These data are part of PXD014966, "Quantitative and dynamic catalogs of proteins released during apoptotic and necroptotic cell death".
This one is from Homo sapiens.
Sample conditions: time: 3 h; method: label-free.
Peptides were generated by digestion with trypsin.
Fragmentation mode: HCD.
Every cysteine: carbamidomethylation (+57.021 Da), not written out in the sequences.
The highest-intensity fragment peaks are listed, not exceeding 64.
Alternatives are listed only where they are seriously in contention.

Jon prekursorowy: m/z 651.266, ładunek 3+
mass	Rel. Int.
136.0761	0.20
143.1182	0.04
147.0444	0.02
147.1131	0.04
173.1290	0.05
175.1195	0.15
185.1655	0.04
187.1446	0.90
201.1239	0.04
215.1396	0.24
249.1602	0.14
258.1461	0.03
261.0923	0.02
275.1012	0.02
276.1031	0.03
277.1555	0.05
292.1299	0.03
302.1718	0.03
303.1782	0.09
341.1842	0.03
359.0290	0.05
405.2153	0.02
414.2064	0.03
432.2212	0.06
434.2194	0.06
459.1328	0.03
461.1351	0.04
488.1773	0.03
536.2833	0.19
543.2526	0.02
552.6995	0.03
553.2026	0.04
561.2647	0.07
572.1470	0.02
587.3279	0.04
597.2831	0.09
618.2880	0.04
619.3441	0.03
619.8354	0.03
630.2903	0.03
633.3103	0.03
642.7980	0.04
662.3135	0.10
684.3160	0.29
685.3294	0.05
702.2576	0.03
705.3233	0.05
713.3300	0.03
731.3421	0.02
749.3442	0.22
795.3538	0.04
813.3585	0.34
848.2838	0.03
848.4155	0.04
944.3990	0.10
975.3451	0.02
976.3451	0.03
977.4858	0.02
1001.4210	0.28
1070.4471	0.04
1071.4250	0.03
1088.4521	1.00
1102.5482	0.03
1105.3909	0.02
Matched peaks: 136.0761 (immonium Y), 175.1195 (y1), 249.1602 (a2), 277.1555 (b2), 303.1782 (y2), 405.2153 (b3), 414.2064 (y3-H2O), 432.2212 (y3), 543.2526 (y4-H2O), 561.2647 (y4), 662.3135 (y5), 749.3442 (y6), 848.4155 (y7), 975.3451 (b7)
Suggested sequence: LYQPEYQEVSTEEQR with an iron(III) ion in place of three protons (+52.911 Da); the site is not settled
ID confidence: 90%
Observed mass: 1950.776 Da